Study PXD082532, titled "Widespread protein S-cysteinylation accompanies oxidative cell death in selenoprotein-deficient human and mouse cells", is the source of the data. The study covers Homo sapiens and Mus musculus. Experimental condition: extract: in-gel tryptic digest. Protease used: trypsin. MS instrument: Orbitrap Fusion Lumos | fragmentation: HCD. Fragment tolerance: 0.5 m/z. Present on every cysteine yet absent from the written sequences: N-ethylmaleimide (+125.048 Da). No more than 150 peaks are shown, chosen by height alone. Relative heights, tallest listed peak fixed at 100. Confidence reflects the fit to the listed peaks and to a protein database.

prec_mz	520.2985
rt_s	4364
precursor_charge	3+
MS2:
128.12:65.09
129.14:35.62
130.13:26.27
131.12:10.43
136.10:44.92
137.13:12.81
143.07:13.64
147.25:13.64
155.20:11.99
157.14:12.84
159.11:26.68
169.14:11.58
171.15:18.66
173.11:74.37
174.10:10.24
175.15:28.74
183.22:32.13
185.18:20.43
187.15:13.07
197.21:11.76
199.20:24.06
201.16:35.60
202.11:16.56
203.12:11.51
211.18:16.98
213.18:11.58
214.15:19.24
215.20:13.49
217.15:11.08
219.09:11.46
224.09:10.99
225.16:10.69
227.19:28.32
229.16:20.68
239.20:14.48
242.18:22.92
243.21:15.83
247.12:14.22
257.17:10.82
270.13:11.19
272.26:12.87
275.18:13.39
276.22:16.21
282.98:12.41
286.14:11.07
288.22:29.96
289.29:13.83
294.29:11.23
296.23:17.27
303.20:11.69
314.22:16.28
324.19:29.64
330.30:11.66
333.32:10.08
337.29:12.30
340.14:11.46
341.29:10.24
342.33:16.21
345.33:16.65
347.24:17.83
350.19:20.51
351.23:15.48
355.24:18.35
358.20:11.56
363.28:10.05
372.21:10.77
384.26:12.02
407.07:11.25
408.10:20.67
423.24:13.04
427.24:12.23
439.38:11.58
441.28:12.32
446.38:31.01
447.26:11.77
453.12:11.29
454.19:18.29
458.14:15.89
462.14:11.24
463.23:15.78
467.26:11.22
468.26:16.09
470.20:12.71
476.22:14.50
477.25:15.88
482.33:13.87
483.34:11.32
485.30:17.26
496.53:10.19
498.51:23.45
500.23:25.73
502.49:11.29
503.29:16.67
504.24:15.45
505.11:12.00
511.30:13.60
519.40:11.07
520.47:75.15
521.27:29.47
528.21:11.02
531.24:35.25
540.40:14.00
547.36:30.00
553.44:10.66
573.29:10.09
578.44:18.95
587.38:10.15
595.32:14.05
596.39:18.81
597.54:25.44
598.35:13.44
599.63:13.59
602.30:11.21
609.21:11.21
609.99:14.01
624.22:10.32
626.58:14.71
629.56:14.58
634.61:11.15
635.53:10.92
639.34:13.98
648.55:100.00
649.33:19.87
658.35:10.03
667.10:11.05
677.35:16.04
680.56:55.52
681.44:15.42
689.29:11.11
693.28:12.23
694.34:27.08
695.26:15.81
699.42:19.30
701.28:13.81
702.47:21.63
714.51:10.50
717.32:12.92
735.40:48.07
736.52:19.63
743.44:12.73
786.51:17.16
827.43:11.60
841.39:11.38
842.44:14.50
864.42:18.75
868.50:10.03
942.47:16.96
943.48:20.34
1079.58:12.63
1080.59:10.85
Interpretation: QLLLQVESTTVATR
Assignment confidence: firm, 99%
Theoretical neutral mass: 1557.8726 Da
Matched intensity: 17%
Bonds covered: 12 of 13
Residues whose order the peaks leave open: Q1-L2
Interpreted peaks: 648.55 is y6; 735.40 is y7; 446.38 is y4; 547.36 is y5; 175.15 is y1; 242.18 is b2; 736.52 is y7 isotope; 214.15 is a2; 578.44 is b5-H2O; 596.39 is b5; 864.42 is y8; 355.24 is b3; 347.24 is y3; 276.22 is y2; 468.26 is b4; 482.33 is y9 2+; 337.29 is b3-H2O; 447.26 is y4 isotope